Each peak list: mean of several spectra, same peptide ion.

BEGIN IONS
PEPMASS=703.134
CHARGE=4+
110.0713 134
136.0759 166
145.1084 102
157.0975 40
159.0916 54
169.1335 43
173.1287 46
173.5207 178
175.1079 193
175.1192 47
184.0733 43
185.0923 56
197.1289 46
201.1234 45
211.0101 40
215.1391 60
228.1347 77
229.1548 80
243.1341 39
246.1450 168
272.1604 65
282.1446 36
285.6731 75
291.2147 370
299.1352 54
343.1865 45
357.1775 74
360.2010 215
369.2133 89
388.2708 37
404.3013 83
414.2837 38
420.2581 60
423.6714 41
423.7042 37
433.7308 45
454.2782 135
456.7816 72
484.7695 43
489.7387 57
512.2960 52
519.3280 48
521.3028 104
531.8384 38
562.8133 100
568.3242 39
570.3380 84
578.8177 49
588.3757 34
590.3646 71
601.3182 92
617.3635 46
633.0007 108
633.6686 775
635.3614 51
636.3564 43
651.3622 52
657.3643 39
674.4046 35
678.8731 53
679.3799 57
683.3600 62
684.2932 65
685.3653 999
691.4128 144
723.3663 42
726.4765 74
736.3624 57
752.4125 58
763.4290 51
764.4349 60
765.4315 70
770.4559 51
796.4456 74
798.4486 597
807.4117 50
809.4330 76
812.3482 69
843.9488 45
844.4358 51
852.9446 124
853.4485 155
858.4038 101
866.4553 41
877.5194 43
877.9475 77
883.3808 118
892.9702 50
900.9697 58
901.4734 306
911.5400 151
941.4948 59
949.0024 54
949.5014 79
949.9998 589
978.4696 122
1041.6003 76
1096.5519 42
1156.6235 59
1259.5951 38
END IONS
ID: [iTRAQ4plex]-TNPLDLLPPSNFSLDEWK[iTRAQ4plex]YK[iTRAQ4plex]
Certainty: 99%
Alternative assignments: none
Chemical formula: C123[13C]9H201N28[15N]3O36; Monoisotopic mass: 2808.5064 Da; Backbone bonds with an ion: 17 of 19
Peak labels:
Imm-Y: 136.0759
whole tag: 145.1084
PS-CO internal: 157.0975
Imm-W: 159.0916
SL-CO internal: 173.1287
PS internal: 185.0923
SL internal: 201.1234
PPS internal: 282.1446
y1: 291.2147
PSN internal: 299.1352
b2: 360.2010
y2: 454.2782
y4^2+: 456.7816
y5-H2O^2+: 512.2960
y5^2+: 521.3028
b4: 570.3380
y6^2+: 578.8177
y12^3+: 601.3182
y13^3+: 633.6686
y7^2+: 635.3614
a5: 657.3643
y8^2+: 678.8731
y8^2+ isotope: 679.3799
b5: 685.3653
y3: 726.4765
y9^2+: 752.4125
a6: 770.4559
b6: 798.4486
y10^2+: 809.4330
y11-H2O^2+: 843.9488
y11-NH3^2+: 844.4358
y11^2+: 852.9446
y11^2+ isotope: 853.4485
y12^2+: 901.4734
b7: 911.5400
y13-NH3^2+: 941.4948
y13^2+: 949.9998
y5: 1041.6003
y6: 1156.6235

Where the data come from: The sample analysed here came from Plasmodium falciparum. Fragmentation was carried out by HCD.